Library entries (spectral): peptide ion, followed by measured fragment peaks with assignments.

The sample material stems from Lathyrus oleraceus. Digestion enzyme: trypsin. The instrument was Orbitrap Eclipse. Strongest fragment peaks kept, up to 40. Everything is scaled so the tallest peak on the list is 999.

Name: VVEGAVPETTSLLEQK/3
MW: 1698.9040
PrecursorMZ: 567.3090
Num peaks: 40
120.081 198
129.102 101 y1-H2O
147.113 113 y1
171.149 999 a2
177.102 232
197.129 125 int(VP)
199.107 235 int(PE-CO)
199.144 427 b2
212.103 137
227.103 360 int(PE)
240.098 135 int(EQ-H2O)
257.161 129 y2-H2O
258.109 354 int(EQ)
258.145 212 y2-NH3
275.172 235 y2
296.197 215
310.140 169 int(PET-H2O)
311.171 238
328.150 158 int(PET)
329.182 244
357.177 485 int(VEGA)
386.204 250 y3-H2O
404.215 188 y3
428.251 190 a5
456.246 663 b5
517.299 524 y4
527.318 135 a6
555.308 611 b6
564.301 414 y10-H2O++
573.306 422 y10++
630.383 311 y5
717.414 756 y6
739.447 647
818.461 521 y7
838.510 124
919.508 641 y8
1048.548 242 y9
1109.580 255
1127.592 363 y10-H2O
1145.603 640 y10
Confidence: near certain